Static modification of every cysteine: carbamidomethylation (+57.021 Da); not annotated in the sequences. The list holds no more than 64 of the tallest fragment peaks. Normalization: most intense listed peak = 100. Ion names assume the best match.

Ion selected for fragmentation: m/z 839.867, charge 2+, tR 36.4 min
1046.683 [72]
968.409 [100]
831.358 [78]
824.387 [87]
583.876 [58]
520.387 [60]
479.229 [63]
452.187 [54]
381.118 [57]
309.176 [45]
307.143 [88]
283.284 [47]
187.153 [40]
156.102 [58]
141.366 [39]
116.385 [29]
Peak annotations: y_2 +CK (307.143), y_4 +TA (479.229), y_8 (968.409), b_9 (824.387), precursor-NH3^2 (831.358)
Top candidate: GSGGSEHVLTCDTACK, probability 90%
Mods: only the fixed ones; Chemical formula: C65H107N21O27S2; Monoisotopic mass: 1677.7087 Da; Cleavages seen: 4 of 15; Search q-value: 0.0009; Protein: Transmembrane protein 214 (Tmem214, Q8BM55); Neutral mass: 1677.719 Da; Residues the ladder does not order: G1-V8, T10-D12, T13-A14, C15-K16

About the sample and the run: Derived from Mus musculus. Sample details: strain: EMT6; tumor type: breast cancer; extract: membrane-enriched fraction. Digestion protease: trypsin. For these measurements the instrument was Q Exactive and fragmentation was done by HCD.